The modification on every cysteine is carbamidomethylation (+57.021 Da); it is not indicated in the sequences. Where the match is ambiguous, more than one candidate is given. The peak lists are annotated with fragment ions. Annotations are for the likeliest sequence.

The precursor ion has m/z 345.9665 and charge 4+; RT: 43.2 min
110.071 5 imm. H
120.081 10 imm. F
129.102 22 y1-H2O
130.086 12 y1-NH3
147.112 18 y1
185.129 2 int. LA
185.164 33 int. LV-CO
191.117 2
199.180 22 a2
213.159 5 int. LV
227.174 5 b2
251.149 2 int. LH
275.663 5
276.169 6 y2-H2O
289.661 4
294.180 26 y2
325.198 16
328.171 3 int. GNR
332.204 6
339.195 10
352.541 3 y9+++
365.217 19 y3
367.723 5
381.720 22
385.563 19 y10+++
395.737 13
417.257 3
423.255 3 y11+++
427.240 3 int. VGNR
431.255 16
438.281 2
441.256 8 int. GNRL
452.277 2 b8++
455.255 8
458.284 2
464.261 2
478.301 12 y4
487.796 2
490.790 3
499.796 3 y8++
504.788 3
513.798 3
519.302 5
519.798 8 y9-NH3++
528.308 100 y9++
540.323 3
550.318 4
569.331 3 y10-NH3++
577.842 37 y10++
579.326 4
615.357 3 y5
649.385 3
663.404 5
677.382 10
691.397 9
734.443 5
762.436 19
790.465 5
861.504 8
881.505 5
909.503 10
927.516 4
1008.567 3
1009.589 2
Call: ILVGNRLHLAFK
Probability correct: 99%
Modifications: none
Formula: C65H109N19O14
Neutral mass: 1379.837 Da

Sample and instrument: The biological source of the sample is Homo sapiens. Proteolysis: trypsin. Ion dissociation was performed by HCD.